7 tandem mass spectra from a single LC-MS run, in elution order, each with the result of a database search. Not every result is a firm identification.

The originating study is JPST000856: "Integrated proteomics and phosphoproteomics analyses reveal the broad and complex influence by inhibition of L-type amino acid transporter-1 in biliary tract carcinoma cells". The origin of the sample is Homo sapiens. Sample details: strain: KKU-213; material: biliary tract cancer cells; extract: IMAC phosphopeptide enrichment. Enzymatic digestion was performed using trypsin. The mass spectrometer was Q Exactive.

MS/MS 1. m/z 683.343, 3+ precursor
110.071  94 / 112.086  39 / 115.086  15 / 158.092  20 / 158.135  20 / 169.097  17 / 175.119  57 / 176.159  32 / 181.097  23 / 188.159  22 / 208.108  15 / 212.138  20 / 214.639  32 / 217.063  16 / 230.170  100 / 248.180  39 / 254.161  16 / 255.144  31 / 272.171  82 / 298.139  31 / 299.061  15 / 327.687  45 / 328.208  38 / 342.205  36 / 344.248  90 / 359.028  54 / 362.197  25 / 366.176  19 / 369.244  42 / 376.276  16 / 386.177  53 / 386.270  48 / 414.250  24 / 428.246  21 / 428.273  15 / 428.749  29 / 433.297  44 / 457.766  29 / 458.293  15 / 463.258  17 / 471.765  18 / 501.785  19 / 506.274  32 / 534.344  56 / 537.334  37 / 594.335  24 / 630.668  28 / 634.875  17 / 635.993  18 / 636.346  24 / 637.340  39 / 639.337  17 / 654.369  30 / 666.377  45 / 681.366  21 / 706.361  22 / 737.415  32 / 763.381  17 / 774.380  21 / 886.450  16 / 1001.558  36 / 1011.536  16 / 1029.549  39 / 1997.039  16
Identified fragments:
m/z 175.119: y1+ +R
m/z 272.171: y2+ +P
m/z 428.273: y3+ +R
m/z 214.639: y3++
m/z 654.369: y5+ +PE
m/z 327.687: y5++
m/z 386.270: b1+ +(tmt)-R
m/z 342.205: b4++ +PAE
m/z 428.246: b6++ +AT
m/z 471.765: b7++ +S
m/z 1029.549: b8+ +S
m/z 158.092: y1-NH3+
m/z 254.161: y2-H2O+
m/z 255.144: y2-NH3+
m/z 637.340: y5-NH3+
m/z 362.197: y6-H3PO4++
m/z 537.334: b3-NH3+
m/z 666.377: b4-NH3+
m/z 737.415: b5-NH3+
m/z 1011.536: b8-H2O+
m/z 506.274: b8-H2O++
m/z 1001.558: a8+
m/z 298.139: int. PAE
m/z 112.086: imm R-NH3
m/z 230.170: tag ion
Potential peptides: {"(tmt)-RPAEATSSPTS(ph)PERPR": "95%"}

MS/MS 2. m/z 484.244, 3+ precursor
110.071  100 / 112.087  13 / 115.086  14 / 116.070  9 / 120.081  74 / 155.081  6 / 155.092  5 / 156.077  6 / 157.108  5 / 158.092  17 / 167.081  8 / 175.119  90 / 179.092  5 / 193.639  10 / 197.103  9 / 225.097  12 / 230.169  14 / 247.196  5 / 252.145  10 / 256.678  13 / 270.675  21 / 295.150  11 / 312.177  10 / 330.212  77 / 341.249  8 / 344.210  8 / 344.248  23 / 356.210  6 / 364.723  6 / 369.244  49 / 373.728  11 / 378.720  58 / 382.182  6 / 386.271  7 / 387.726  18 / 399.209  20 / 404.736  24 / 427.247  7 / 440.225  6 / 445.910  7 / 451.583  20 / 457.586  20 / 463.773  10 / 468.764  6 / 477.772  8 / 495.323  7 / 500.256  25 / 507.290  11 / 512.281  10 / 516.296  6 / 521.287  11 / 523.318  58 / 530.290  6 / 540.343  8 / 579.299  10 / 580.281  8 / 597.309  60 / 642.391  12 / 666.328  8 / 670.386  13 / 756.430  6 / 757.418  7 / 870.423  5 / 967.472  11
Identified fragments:
m/z 175.119: y1+ +R
m/z 312.177: y2+ +H
m/z 399.209: y3+ +S
m/z 500.256: y4+ +T
m/z 597.309: y5+ +P
m/z 386.271: b1+ +(tmt)-R
m/z 193.639: b1++
m/z 540.343: b3+ +PG
m/z 270.675: b3++
m/z 344.210: b4++ +F
m/z 157.108: y1-H2O+
m/z 158.092: y1-NH3+
m/z 295.150: y2-NH3+
m/z 382.182: y3-NH3+
m/z 579.299: y5-H2O+
m/z 580.281: y5-NH3+
m/z 666.328: y6-H3PO4+
m/z 870.423: y8-H3PO4+
m/z 967.472: y9-H3PO4+
m/z 523.318: b3-NH3+
m/z 670.386: b4-NH3+
m/z 756.430: b5-H3PO4+
m/z 378.720: b5-H3PO4++
m/z 427.247: b6-H3PO4++
m/z 477.772: b7-H3PO4++
m/z 521.287: b8-H3PO4++
m/z 451.583: parent-H3PO4+++
m/z 155.081: int. PG
m/z 197.103: int. SH-CO
m/z 225.097: int. SH
m/z 110.071: imm H
m/z 112.087: imm R-NH3
m/z 120.081: imm F
m/z 230.169: tag ion
Potential peptides: {"(tmt)-RPGFS(ph)PTSHR": "99%"}

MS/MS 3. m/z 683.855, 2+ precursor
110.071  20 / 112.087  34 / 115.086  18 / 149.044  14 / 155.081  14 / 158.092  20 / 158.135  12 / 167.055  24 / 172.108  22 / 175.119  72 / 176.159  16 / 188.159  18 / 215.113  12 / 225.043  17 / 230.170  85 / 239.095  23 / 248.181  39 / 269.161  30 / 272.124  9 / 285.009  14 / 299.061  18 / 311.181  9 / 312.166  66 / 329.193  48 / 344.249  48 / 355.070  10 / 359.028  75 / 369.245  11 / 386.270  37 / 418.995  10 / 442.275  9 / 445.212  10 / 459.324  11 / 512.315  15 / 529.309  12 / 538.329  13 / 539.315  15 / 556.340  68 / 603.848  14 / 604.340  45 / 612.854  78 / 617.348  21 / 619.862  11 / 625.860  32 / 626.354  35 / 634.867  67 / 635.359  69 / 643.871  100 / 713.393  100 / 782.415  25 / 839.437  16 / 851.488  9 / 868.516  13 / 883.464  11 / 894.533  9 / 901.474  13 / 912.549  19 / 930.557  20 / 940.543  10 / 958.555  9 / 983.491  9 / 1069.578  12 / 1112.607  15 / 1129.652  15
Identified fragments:
m/z 175.119: y1+ +R
m/z 329.193: y3+ +PG
m/z 442.275: y4+ +L
m/z 529.309: y5+ +S
m/z 713.393: y7+ +PS
m/z 386.270: b1+ +(tmt)-R
m/z 158.092: y1-NH3+
m/z 215.113: y2-NH3+
m/z 311.181: y3-H2O+
m/z 312.166: y3-NH3+
m/z 782.415: y8-H3PO4+
m/z 883.464: y9-H3PO4+
m/z 556.340: b3-H3PO4+
m/z 940.543: b7-H3PO4+
m/z 459.324: a2+
m/z 634.867: parent-H3PO4++
m/z 272.124: int. PSS
m/z 112.087: imm R-NH3
m/z 230.170: tag ion
Potential peptides: {"(tmt)-RTS(ph)PSSLPGR": "98%"}

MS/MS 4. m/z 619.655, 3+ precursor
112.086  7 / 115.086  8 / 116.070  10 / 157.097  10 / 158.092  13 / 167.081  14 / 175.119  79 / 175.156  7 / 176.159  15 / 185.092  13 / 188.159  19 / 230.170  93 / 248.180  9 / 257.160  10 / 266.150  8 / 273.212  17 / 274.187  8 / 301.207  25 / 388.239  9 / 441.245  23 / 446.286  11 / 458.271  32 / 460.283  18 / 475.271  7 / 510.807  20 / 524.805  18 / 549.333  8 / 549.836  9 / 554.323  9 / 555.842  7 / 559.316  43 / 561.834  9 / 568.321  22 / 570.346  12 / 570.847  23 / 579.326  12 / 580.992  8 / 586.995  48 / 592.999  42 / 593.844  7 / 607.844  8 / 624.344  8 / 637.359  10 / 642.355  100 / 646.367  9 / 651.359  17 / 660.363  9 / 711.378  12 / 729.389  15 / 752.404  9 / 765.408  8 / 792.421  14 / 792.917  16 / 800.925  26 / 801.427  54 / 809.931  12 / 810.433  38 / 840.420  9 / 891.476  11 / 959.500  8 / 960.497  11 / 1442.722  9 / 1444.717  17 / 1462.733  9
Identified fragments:
m/z 175.119: y1+ +R
m/z 274.187: y2+ +V
m/z 458.271: y4+ +PS
m/z 642.355: y6+ +PS
m/z 301.207: b1+ +(tmt)-A
m/z 388.239: b2+ +S
m/z 475.271: b3+ +S
m/z 460.283: b5++ +SK(tmt)
m/z 524.805: b6++ +E
m/z 158.092: y1-NH3+
m/z 257.160: y2-NH3+
m/z 441.245: y4-NH3+
m/z 624.344: y6-H2O+
m/z 711.378: y7-H3PO4+
m/z 840.420: y8-H3PO4+
m/z 559.316: b7-H3PO4++
m/z 607.844: b8-H3PO4++
m/z 651.359: b9-H3PO4++
m/z 273.212: a1+
m/z 586.995: parent-H3PO4+++
m/z 157.097: int. PS-CO
m/z 167.081: int. PS-H2O
m/z 185.092: int. PS
m/z 112.086: imm R-NH3
m/z 230.170: tag ion
Potential peptides: {"(tmt)-ASSSK(tmt)ES(ph)PSPSVR": "99%"}

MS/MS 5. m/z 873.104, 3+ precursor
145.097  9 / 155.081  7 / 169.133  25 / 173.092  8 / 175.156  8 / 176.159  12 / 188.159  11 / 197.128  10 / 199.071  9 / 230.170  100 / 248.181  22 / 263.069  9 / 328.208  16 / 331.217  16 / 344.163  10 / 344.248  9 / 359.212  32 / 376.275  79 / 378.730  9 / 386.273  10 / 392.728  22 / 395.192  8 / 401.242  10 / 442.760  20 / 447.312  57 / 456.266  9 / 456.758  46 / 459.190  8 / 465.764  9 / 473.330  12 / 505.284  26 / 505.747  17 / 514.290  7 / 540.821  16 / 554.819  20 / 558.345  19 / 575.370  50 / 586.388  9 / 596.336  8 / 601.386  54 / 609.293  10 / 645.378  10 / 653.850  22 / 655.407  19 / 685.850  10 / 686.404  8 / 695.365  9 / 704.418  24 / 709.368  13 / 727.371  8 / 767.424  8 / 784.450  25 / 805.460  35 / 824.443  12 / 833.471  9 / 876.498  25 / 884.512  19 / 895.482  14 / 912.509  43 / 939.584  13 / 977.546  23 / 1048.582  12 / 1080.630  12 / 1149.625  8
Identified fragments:
m/z 376.275: y1+ +K(tmt)
m/z 447.312: y2+ +A
m/z 575.370: y3+ +Q
m/z 704.418: y4+ +E
m/z 805.460: y5+ +T
m/z 876.498: y6+ +A
m/z 977.546: y7+ +T
m/z 1048.582: y8+ +A
m/z 1149.625: y9+ +T
m/z 386.273: b1+ +(tmt)-R
m/z 586.388: b3+ +SL
m/z 505.747: b6++ +S(ph)EQ
m/z 558.345: y3-NH3+
m/z 686.404: y4-H2O+
m/z 655.407: b4-H3PO4+
m/z 328.208: b4-H3PO4++
m/z 784.450: b5-H3PO4+
m/z 392.728: b5-H3PO4++
m/z 912.509: b6-H3PO4+
m/z 456.758: b6-H3PO4++
m/z 505.284: b7-H3PO4++
m/z 554.819: b8-H3PO4++
m/z 685.850: b10-H3PO4++
m/z 145.097: int. TA-CO
m/z 155.081: int. TA-H2O
m/z 169.133: int. PV-CO
m/z 173.092: int. TA
m/z 197.128: int. PV
m/z 263.069: int. M(ox)D
m/z 344.163: int. PVM(ox)
m/z 459.190: int. PVM(ox)D
m/z 230.170: tag ion
Potential peptides: {"(tmt)-RSLS(ph)EQPVM(ox)DTATATEQAK(tmt)": "95%"}

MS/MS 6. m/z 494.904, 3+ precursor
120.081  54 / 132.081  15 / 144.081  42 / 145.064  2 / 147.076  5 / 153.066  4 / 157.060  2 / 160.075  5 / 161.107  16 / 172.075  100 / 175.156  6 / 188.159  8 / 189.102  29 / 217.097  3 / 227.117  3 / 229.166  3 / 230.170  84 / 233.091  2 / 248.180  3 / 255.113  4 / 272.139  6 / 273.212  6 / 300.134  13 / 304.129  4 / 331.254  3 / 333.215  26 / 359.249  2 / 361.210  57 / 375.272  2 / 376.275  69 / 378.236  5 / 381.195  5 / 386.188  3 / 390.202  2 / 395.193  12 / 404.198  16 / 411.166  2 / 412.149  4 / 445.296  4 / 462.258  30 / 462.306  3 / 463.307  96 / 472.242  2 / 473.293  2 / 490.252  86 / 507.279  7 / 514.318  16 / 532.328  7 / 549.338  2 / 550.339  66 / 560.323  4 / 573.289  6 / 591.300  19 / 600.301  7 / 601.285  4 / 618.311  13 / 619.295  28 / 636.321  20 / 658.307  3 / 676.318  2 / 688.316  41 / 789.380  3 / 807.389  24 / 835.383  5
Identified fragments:
m/z 376.275: y1+ +K(tmt)
m/z 463.307: y2+ +S
m/z 550.339: y3+ +S
m/z 361.210: b1+ +(tmt)-M
m/z 490.252: b2+ +E
m/z 619.295: b3+ +E
m/z 359.249: y1-NH3+
m/z 445.296: y2-H2O+
m/z 532.328: y3-H2O+
m/z 472.242: b2-H2O+
m/z 601.285: b3-H2O+
m/z 688.316: b4-H3PO4+
m/z 835.383: b5-H3PO4+
m/z 333.215: a1+
m/z 462.258: a2+
m/z 591.300: a3+
m/z 120.081: imm F
m/z 230.170: tag ion
Potential peptides: {"(tmt)-MEES(ph)FSSK(tmt)": "99%"}

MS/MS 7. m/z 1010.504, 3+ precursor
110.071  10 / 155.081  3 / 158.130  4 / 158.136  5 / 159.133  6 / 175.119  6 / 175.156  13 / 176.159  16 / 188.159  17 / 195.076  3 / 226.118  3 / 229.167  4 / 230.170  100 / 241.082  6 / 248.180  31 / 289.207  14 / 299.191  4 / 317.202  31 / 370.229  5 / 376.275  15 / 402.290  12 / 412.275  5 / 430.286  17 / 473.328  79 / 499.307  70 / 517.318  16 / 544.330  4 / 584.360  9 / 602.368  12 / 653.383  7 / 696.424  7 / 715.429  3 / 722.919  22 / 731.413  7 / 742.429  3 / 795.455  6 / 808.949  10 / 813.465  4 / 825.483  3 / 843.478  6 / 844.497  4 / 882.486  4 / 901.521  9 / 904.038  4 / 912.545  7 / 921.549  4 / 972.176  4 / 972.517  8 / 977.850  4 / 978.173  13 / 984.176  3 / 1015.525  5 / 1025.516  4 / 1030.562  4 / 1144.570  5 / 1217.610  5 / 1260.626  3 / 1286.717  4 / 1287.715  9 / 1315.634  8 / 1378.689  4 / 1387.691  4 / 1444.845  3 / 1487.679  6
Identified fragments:
m/z 376.275: y1+ +K(tmt)
m/z 473.328: y2+ +P
m/z 602.368: y3+ +E
m/z 731.413: y4+ +E
m/z 844.497: y5+ +L
m/z 901.521: y6+ +G
m/z 1030.562: y7+ +E
m/z 1444.845: y9+ +GK(tmt)
m/z 722.919: y9++
m/z 808.949: y11++ +GD
m/z 1025.516: y16++
m/z 317.202: b1+ +(tmt)-S
m/z 430.286: b2+ +L
m/z 517.318: b3+ +S
m/z 742.429: b6+ +PGA
m/z 813.465: b7+ +A
m/z 584.360: y3-H2O+
m/z 412.275: b2-H2O+
m/z 499.307: b3-H2O+
m/z 653.383: b5-H2O+
m/z 795.455: b7-H2O+
m/z 882.486: b8-H3PO4+
m/z 1315.634: b13-H3PO4+
m/z 1487.679: b15-H3PO4+
m/z 289.207: a1+
m/z 402.290: a2+
m/z 977.850: parent-H3PO4+++
m/z 155.081: int. PG
m/z 226.118: int. PGA
m/z 544.330: int. GK(tmt)E
m/z 230.170: tag ion
Potential peptides: {"(tmt)-SLSPGAAS(ph)SSSGDGDGK(tmt)EGLEEPK(tmt)": "80%", "(tmt)-SLSPGAASS(ph)SSGDGDGK(tmt)EGLEEPK(tmt)": "5%", "(tmt)-SLSPGAASSS(ph)SGDGDGK(tmt)EGLEEPK(tmt)": "5%"}
The site of the modification is ambiguous.